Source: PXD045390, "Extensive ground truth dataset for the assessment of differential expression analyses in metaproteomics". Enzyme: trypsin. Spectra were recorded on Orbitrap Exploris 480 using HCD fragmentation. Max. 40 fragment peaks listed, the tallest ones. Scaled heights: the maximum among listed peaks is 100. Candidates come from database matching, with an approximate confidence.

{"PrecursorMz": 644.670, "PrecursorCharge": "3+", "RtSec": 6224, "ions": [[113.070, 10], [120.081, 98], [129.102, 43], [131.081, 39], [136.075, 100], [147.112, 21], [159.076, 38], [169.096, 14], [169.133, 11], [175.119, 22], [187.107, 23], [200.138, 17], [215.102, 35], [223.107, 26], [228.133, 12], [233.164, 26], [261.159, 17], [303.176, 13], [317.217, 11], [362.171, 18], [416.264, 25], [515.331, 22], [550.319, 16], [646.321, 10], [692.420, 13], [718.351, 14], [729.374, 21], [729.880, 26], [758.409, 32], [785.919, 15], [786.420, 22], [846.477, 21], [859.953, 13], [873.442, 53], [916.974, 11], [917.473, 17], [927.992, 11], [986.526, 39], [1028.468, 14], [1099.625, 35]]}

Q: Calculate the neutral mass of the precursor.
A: 1930.988 Da, obtained as 3 × (m/z − 1.00728).

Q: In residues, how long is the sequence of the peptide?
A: It contains 17 residues.

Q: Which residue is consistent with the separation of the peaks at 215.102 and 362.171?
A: Gap 147.069: phenylalanine (F), residue mass 147.068.

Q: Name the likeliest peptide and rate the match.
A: VDFLENDPVTKELDAVK, probability 0.99

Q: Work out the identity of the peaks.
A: 120.081 (immonium F); 129.102 (y(1)-H2O+); 1099.625 (y(10)+); 215.102 (b(2)+); 729.880 (y(13)++ iso1); 187.107 (a(2)+); 786.420 (y(14)++ iso1); 147.112 (y(1)+); 729.374 (y(13)++); 362.171 (b(3)+); 917.473 (y(16)++ iso1); 550.319 (y(10)++); 785.919 (y(14)++); 916.974 (y(16)++); 317.217 (y(3)+)
Probably mixed in: ASYSDLIRDESDKLIDNEVIQR (4+, m/z 645.58): 159.076 (b(2)+); 175.119 (y(1)+); 303.176 (y(2)+); 515.331 (y(4)+); 758.409 (y(6)+); 873.442 (y(7)+); 986.526 (y(8)+)